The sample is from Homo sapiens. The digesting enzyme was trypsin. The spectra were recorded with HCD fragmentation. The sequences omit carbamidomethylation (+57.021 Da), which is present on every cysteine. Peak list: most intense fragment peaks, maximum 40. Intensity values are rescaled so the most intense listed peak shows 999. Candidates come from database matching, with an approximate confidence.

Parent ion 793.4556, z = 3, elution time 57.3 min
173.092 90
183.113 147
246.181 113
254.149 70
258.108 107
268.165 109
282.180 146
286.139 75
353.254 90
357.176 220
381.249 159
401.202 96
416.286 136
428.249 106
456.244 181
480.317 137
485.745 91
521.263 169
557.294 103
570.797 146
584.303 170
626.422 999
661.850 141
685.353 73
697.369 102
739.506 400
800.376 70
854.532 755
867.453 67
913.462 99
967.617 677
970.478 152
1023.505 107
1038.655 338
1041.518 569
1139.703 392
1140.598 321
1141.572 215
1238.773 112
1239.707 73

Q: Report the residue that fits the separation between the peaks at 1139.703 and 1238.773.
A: Measured gap 99.070 versus residue mass 99.068: a match to valine (V).

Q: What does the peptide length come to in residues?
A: 24 residues long.

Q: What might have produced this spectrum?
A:
- VGEAVQN[+0.9840]TLGAVVTAIDIPLGLVK: fairly confident
- VGEAVQ[+0.9840]NTLGAVVTAIDIPLGLVK: doubtful
Localization is not certain.

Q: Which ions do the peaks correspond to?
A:
mz,ion
626.422,y6
854.532,y8
967.617,y9
1041.518,b11
739.506,y7
1139.703,y11
1038.655,y10
357.176,b4
456.244,b5
584.303,b6
381.249,int IPLG
970.478,b10
480.317,int PLGLV
416.286,y4
246.181,y2
1238.773,y12
268.165,int PLG
258.108,int GEA
1023.505,b11-H2O
428.249,a5
913.462,b9
401.202,int TAID
173.092,int TA
286.139,b3
800.376,b8

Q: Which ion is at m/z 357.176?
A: Identity of m/z 357.176: b4 - the first 4 residues (VGEA), charge 1+.

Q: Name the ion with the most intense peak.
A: The peak at m/z 626.422 comes from y6, that is, the last 6 residues (PLGLVK), charge 1+.